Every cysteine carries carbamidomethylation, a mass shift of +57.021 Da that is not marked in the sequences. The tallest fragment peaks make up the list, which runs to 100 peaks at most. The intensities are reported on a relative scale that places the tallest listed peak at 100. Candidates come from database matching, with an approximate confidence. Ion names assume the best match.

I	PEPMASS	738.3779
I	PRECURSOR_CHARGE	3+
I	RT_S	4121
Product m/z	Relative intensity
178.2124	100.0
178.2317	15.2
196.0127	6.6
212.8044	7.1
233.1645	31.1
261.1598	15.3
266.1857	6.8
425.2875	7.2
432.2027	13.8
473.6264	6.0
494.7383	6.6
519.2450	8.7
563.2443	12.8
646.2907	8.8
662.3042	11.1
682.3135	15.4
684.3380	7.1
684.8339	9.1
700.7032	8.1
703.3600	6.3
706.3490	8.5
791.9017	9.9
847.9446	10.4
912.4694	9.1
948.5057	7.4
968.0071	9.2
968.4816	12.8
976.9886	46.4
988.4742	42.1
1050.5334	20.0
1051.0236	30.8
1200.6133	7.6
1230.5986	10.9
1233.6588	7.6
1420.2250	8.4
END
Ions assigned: y3 +PCR at 432.2027; y4 +M at 563.2443; y5 +V at 662.3042; y8 +PTQ at 988.4742; y8(2+) at 494.7383; y9 +K[+114.0429] at 1230.5986; y10(2+) +H at 684.3380; y13(2+) +LTL at 847.9446; y14(2+) +E at 912.4694; y15(2+) +E at 976.9886; y16(2+) +F at 1050.5334; b2 +IF at 261.1598; b4 +EE at 519.2450; y15-NH3(2+) at 968.4816; a2 at 233.1645; y10(2+) iso1 at 684.8339
Shortlist:
- IFEELTLHK[+114.0429]PTQVMPCR (99%)
Matched intensity: 49% | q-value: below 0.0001 | Source protein: Kelch-like ECH-associated protein 1 (KEAP1, Q14145) | Species: Homo sapiens

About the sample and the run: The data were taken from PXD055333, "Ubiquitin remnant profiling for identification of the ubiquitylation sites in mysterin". Sample: Homo sapiens. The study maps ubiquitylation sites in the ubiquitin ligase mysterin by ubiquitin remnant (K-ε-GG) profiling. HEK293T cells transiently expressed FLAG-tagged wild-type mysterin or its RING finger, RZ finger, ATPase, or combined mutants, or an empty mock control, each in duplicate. Recorded for this sample: strain: HEK293T; material: cells; genotype: mysterin RING finger and RZ finger mutant (H4014N/H4509A) overexpression; extract: K-ε-GG ubiquitin remnant peptide enrichment. Proteolysis was carried out with trypsin. Mass spectrometer: Orbitrap Fusion Lumos. Fragmentation method: HCD.